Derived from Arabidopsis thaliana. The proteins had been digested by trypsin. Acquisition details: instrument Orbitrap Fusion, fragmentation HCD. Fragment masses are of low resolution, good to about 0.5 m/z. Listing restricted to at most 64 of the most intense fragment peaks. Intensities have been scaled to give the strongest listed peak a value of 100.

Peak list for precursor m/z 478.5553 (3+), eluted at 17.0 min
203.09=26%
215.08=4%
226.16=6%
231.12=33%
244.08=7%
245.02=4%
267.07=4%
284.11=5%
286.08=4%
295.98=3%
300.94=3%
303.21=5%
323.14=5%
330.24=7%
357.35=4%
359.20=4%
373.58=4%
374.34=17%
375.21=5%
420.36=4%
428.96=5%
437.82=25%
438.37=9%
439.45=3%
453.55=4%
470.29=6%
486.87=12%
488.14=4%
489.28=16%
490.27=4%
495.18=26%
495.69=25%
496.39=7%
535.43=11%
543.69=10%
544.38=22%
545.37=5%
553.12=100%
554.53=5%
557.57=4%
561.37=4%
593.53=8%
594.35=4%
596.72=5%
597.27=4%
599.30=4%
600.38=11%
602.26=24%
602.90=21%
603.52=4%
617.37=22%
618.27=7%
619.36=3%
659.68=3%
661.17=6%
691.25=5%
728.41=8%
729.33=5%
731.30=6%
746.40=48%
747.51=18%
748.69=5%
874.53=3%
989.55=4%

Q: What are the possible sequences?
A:
1) DDVDDKEQDAKR (prob. 99%)

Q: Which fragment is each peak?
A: 203.09 [a2], 231.12 [b2], 303.21 [y2], 330.24 [b3], 374.34 [y3], 375.21 [y3 13C], 437.82 [y7(2+)], 489.28 [y4], 490.27 [y4 13C], 495.18 [y8(2+)], 553.12 [y9(2+)], 593.53 [y10-H2O(2+)], 600.38 [y5-NH3], 602.26 [y10(2+)], 617.37 [y5], 618.27 [y5 13C], 728.41 [y6-H2O], 746.40 [y6], 747.51 [y6 13C], 874.53 [y7], 989.55 [y8]

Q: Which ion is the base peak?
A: The identity of the m/z 553.12 peak is y9(2+): the last 9 residues (DDKEQDAKR), charge 2+.